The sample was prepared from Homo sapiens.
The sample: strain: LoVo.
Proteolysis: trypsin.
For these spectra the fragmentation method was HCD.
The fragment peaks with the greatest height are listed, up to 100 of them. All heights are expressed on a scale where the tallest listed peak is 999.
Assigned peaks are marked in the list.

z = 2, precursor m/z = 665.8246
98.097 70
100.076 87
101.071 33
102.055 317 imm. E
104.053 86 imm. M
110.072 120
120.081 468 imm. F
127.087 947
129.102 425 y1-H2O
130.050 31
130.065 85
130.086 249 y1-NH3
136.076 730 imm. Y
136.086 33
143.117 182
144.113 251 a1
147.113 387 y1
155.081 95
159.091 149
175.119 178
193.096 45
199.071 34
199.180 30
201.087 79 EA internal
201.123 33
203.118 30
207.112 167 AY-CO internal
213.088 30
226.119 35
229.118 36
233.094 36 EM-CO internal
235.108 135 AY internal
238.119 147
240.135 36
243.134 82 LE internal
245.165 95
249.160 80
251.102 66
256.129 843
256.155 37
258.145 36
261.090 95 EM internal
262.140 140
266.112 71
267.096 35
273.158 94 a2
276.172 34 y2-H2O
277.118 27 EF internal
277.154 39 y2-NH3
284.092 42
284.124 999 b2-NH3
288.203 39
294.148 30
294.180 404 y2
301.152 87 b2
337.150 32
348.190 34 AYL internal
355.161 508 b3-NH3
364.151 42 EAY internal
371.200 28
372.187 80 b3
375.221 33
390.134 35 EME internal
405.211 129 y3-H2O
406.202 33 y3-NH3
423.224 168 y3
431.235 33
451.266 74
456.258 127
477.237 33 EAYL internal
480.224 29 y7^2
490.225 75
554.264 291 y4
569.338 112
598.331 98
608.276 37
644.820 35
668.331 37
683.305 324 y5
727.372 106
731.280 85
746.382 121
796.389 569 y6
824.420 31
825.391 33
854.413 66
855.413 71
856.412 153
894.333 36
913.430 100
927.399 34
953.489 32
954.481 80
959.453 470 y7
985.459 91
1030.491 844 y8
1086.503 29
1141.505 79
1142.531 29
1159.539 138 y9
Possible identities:
  [+43.0058]-KEAYLEMEFK (prob. 99%)
PTMs: carbamylation on the N-terminus; Precursor mass error: +5.4 ppm; Explained intensity: 60%; Bonds covered: 9 of 9; Measured neutral mass: 1329.635 Da